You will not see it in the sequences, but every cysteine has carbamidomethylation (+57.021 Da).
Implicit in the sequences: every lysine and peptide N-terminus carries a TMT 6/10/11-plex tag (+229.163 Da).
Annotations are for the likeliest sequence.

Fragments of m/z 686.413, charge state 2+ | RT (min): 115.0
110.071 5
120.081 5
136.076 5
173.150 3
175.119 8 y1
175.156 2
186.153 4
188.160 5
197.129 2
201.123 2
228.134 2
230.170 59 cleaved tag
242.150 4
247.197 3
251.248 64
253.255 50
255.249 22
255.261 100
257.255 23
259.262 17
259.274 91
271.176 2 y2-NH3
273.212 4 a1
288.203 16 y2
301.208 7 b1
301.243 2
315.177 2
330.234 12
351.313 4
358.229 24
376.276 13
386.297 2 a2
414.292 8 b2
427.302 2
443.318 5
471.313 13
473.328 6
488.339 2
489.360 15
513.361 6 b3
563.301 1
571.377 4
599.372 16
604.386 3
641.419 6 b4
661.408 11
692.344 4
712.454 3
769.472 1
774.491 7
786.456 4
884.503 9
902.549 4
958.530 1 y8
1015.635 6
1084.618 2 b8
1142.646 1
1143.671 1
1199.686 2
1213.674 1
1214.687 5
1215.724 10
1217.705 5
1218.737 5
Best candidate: ALVQLNTDLR [90%]
Chemical formula: C57[13C]4H107N16[15N]O18; Protein match: ER membrane protein complex subunit 4 (MGAL_10B035208, A0A8B6EDA1); Position in protein: 24-33; Observed mass: 1370.811 Da; Residues the ladder does not order: L5-D8

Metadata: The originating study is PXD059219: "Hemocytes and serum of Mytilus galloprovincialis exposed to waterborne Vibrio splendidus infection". The sample was sourced from Mytilus galloprovincialis. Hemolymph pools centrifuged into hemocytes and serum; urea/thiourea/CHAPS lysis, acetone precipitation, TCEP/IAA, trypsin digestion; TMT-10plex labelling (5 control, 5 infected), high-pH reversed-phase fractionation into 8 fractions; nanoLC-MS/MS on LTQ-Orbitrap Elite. Sample conditions: run type: fraction series; material: hemocytes; tmt mix: 5 control and 5 Vibrio splendidus infected pools; fraction: high pH fraction 6. Protease used: trypsin. Source instrument: LTQ Orbitrap Elite.